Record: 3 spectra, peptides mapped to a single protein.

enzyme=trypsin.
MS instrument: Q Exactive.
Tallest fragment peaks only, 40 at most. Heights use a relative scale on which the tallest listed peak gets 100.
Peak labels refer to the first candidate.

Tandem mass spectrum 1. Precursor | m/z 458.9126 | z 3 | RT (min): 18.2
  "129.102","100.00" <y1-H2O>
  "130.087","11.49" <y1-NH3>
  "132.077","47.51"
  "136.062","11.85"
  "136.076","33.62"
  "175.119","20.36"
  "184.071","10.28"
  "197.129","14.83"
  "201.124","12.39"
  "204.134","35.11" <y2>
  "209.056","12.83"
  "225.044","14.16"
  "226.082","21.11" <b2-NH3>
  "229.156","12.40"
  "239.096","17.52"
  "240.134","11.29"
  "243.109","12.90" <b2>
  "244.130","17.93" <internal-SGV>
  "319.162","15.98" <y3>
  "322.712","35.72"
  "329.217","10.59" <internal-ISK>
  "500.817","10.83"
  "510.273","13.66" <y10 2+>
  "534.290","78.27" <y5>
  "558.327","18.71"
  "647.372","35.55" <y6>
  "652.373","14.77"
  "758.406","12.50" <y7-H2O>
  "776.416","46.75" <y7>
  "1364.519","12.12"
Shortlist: {"NQLSGVEISKDGK": "99%"}

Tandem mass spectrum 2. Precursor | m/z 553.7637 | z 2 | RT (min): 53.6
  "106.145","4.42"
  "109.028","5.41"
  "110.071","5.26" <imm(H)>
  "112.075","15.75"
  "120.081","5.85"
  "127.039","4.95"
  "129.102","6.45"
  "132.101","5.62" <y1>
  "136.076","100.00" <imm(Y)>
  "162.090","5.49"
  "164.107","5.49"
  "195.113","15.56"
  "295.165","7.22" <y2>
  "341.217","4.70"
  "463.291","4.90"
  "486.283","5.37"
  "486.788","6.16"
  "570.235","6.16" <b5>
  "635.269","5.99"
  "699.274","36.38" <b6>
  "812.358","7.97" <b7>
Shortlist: {"M[+15.9949]DHGIEIYL": "95%"}

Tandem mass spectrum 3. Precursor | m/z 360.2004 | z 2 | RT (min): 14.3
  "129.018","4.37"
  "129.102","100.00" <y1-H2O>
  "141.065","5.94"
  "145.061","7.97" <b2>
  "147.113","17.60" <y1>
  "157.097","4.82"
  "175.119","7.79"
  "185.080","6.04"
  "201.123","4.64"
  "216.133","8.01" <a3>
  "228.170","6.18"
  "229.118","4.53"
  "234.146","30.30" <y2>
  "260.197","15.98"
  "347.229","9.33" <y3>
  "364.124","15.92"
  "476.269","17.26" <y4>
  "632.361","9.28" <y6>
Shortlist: {"SGVEISK": "99%"}

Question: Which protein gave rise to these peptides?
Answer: FAD-dependent oxygenase, putative (AFUA_3G00840, Q4WFW0, Aspergillus fumigatus).

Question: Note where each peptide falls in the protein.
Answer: MDHGIEIYL (119-127), NQLSGVEISKDGK (128-140), SGVEISK (131-137).

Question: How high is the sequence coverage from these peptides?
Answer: The protein has 507 residues and they cover 22 of them (4%).